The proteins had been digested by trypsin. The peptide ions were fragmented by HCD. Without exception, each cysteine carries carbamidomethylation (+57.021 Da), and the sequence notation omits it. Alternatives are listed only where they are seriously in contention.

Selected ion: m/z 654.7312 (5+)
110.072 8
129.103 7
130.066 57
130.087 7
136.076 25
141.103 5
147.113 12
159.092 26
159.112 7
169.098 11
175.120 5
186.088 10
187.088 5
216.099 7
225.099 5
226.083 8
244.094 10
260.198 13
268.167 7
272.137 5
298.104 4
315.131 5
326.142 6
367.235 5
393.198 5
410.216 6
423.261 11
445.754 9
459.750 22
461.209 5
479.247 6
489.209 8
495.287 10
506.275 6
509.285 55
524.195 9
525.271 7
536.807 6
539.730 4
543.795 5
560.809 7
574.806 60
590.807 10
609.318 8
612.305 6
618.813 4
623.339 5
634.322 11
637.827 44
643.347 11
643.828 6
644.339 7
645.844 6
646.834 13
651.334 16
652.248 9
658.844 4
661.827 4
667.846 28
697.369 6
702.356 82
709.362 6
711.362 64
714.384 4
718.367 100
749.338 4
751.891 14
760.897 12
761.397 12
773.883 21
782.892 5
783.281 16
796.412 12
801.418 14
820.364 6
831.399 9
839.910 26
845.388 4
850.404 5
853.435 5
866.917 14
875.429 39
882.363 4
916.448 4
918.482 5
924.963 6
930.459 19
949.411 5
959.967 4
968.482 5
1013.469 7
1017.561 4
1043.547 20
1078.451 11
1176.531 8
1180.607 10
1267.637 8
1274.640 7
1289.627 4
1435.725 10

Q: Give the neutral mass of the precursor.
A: Applying (m/z − 1.00728) × 5 yields 3268.620 Da.

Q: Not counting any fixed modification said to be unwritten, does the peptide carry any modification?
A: The answer is no.

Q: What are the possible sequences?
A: {"RDKNHPAVVMWSVANEPASHLESAGYYLK": "near certain, 99%"}

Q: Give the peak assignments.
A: y13²⁺ = 718.367; b12-H2O²⁺ = 702.356; b12²⁺ = 711.362; b10²⁺ = 574.806; b9²⁺ = 509.285; y16²⁺ = 875.429; b11²⁺ = 667.846; y15²⁺ = 839.910; imm(W) = 159.092; imm(Y) = 136.076; b8²⁺ = 459.750; y14-H2O²⁺ = 773.883; y9 = 1043.547; y8 = 930.459; b5 = 651.334; y7 = 801.418; b13-H2O²⁺ = 751.891; y16-NH3²⁺ = 866.917; y2 = 260.198; b14²⁺ = 796.412; y1 = 147.113; b13²⁺ isotope = 761.397; b13²⁺ = 760.897; y11²⁺ = 634.322; y5 = 643.347; internal-PA = 169.098; y3 = 423.261; internal-AN = 186.088; y10 = 1180.607; y13 = 1435.725; internal-NE = 244.094; y10²⁺ = 590.807; y15-NH3²⁺ = 831.399; imm(H) = 110.072; y11 = 1267.637; internal-NE-H2O = 226.083; internal-PAV = 268.167; y1-NH3 = 130.087; y1-H2O = 129.103; internal-SAG = 216.099; y17²⁺ = 924.963; internal-PASHL = 506.275; b7²⁺ = 410.216; y13-H2O²⁺ = 709.362; y13³⁺ = 479.247; b16³⁺ = 612.305; b2 = 272.137; internal-ANE = 315.131; internal-SH = 225.099; internal-PA-CO = 141.103; a5 = 623.339; y18²⁺ = 968.482; y14²⁺ = 782.892; internal-PAVV = 367.235; b15²⁺ = 853.435; b9 = 1017.561; y17-NH3²⁺ = 916.448; b11-H2O²⁺ = 658.844; y6 = 714.384; y18-NH3²⁺ = 959.967

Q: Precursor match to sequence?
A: The theoretical m/z is 654.7290, which gives an error of +3.3 ppm.

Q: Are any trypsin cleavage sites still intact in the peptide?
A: The peptide has 2, after R1 and K3.

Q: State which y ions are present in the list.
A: y1, y2, y3, y5, y6, y7, y8, y9, y10, y11, y13, y14, y15, y16, y17 and y18.